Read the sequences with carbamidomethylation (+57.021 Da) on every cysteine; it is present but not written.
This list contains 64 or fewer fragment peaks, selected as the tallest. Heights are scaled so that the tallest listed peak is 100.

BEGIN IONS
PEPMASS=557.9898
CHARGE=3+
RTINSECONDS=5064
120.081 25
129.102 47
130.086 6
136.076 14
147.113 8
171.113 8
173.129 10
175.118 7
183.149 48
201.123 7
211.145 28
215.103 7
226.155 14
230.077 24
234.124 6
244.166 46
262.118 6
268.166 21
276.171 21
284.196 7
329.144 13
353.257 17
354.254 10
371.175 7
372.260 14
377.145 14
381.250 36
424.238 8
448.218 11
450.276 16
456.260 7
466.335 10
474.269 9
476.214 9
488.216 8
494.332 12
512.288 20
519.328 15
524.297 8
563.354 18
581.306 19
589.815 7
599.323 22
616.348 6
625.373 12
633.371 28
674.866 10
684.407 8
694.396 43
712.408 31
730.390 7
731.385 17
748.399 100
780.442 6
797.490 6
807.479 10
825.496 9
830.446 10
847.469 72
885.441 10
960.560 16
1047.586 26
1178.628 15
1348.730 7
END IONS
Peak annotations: 147.113 [y1], 244.166 [y2], 372.260 [y3], 519.328 [y4], 633.371 [y5], 748.399 [y6], 847.469 [y7], 424.238 [y7(2+)], 960.560 [y8], 1047.586 [y9], 524.297 [y9(2+)], 1178.628 [y10], 589.815 [y10(2+)], 1348.730 [y12], 674.866 [y12(2+)], 211.145 [b2], 381.250 [b4], 494.332 [b5], 625.373 [b6], 712.408 [b7], 825.496 [b8], 129.102 [y1-H2O], 130.086 [y1-NH3], 226.155 [y2-H2O], 616.348 [y5-NH3], 730.390 [y6-H2O], 830.446 [y7-NH3], 581.306 [y10-NH3(2+)], 694.396 [b7-H2O], 807.479 [b8-H2O], 183.149 [a2], 353.257 [a4], 171.113 [IG internal], 173.129 [SI-CO internal], 201.123 [SI internal], 215.103 [VD internal], 230.077 [DN internal], 234.124 [NF-CO internal], 262.118 [NF internal], 268.166 [PIG internal], 276.171 [FK internal], 284.196 [IGL internal], 329.144 [VDN internal], 377.145 [DNF internal], 476.214 [VDNF internal], 512.288 [PIGLM internal], 599.323 [PIGLMS internal], 120.081 [Imm-F]
ID: LPIGLMSIVDNFKPK, 98%
Molecular formula: C78H130N18O20S | Monoisotopic mass: 1670.9429 Da | Precursor mass error: +2.8 ppm | Intensity explained: 85% | Bonds covered: 13 of 14 | Source protein: Peptidase, M16 family (PBR_1208, D8DZ96) | Residues: 195-209 | Precursor neutral mass: 1670.948 Da

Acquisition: Sample from Segatella baroniae B14. Sample conditions: strain: B14; material: cells; medium: M2-B. Proteolytic enzyme: trypsin. Run on Q Exactive HF, fragmented with HCD.